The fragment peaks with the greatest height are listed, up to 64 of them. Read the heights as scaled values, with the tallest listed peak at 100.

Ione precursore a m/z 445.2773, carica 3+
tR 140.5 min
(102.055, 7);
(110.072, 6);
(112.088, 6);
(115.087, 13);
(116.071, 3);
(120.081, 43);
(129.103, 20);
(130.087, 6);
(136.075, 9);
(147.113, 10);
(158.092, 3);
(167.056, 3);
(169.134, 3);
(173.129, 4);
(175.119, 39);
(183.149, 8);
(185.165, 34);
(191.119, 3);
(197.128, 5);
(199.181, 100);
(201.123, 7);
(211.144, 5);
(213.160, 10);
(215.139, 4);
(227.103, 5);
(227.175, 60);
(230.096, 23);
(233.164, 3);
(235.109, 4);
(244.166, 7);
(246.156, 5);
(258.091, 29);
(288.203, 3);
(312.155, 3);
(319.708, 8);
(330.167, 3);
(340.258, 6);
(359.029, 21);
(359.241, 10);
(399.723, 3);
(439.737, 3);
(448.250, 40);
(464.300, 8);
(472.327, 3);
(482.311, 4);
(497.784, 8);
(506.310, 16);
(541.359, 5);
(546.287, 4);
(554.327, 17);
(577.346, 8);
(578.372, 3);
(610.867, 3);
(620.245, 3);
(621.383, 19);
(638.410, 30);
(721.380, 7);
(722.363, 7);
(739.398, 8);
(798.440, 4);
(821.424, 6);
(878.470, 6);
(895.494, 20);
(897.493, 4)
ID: LLLVPC[+57.0215]PPLRR [confident]
Molecular formula: C61H108N18O13S
Error: +2.8 ppm
Cleavages seen: 8 of 10
From protein: ATPase family gene 2 protein homolog B (AFG2B, Q9BVQ7)
Location: 99-109
Species: Homo sapiens
Neutral mass: 1332.810 Da
What each peak is:
immonium R-NH3 112.088
y1-NH3+ 158.092
VP-CO internal 169.134
y1+ 175.119
PL-CO internal 183.149
LV-CO internal 185.165
VP internal 197.128
a2+ 199.181
PL internal 211.144
LV internal 213.160
b2+ 227.175
PC[+57.0215]-CO internal 230.096
PC[+57.0215] internal 258.091
y5++ 319.708
b3+ 340.258
y6++ 399.723
y7-NH3++ 439.737
y7++ 448.250
PPLR internal 464.300
y8++ 497.784
y4+ 541.359
y9++ 554.327
y10++ 610.867
y5-NH3+ 621.383
y5+ 638.410
PC[+57.0215]PPLR internal 721.380
y6+ 798.440
y7-NH3+ 878.470
y7+ 895.494

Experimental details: Organism: Homo sapiens. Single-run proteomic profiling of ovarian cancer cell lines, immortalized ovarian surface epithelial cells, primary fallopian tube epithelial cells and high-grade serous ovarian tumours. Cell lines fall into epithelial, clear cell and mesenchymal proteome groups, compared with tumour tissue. Experimental condition: material: cell line; strain: JHOS4. Protease used: trypsin. Precursors were fragmented using HCD.